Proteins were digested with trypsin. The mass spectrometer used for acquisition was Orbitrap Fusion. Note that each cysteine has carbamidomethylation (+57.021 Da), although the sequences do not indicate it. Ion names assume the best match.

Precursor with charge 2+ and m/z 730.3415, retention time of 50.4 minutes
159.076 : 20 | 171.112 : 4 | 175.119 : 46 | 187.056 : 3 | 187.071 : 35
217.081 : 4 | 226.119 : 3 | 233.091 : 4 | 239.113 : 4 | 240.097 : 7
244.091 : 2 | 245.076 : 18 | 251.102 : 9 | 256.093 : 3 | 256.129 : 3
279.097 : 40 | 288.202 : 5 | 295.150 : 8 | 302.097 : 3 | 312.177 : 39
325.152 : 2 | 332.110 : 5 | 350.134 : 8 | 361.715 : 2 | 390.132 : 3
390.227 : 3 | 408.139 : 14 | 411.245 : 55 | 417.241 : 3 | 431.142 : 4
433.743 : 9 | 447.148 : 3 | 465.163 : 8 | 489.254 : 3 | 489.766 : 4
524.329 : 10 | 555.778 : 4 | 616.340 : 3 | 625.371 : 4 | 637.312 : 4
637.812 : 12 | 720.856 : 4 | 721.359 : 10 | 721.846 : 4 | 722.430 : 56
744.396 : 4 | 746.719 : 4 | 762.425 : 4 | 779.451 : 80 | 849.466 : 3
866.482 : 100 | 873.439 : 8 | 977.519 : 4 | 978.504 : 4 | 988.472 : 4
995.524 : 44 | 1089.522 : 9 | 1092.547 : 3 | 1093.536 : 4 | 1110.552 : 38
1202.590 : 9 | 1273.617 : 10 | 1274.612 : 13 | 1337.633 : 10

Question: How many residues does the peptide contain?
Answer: The peptide has 13 residues.

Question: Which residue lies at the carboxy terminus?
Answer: Arginine (R).

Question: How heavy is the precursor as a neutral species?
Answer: Computed: 1458.668 Da. Method: (m/z − 1.00728) × 2.

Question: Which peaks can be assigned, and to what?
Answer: 175.119 y1 +R, 312.177 y2 +H, 411.245 y3 +V, 524.329 y4 +I, 625.371 y5 +T, 722.430 y6 +P, 361.715 y6²⁺, 779.451 y7 +G, 390.227 y7²⁺, 866.482 y8 +S, 433.743 y8²⁺, 995.524 y9 +E, 1110.552 y10 +D, 555.778 y10²⁺, 1273.617 y11 +Y, 637.312 y11²⁺, 187.071 b2 +GE, 350.134 b3 +Y, 465.163 b4 +D, 295.150 y2-NH3, 762.425 y7-NH3, 977.519 y9-H2O, 978.504 y9-NH3, 1092.547 y10-H2O, 447.148 b4-H2O, 159.076 a2, 217.081 int ES, 245.076 int DE, 251.102 int YD-CO, 256.129 int GPT, 279.097 int YD, 332.110 int DES, 390.132 int EYD-H2O, 408.139 int EYD, 1274.612 y11 iso1

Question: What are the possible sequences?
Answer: GEYDESGPTIVHR
Conf.: 99%

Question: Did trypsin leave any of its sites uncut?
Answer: No site was missed.

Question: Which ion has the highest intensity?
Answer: The peak at m/z 866.482 is y8: the last 8 residues (SGPTIVHR), charge 1+.

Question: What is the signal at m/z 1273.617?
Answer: That peak, m/z 1273.617, is y11: the last 11 residues (YDESGPTIVHR), charge 1+.

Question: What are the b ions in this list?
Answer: b2, b3 and b4.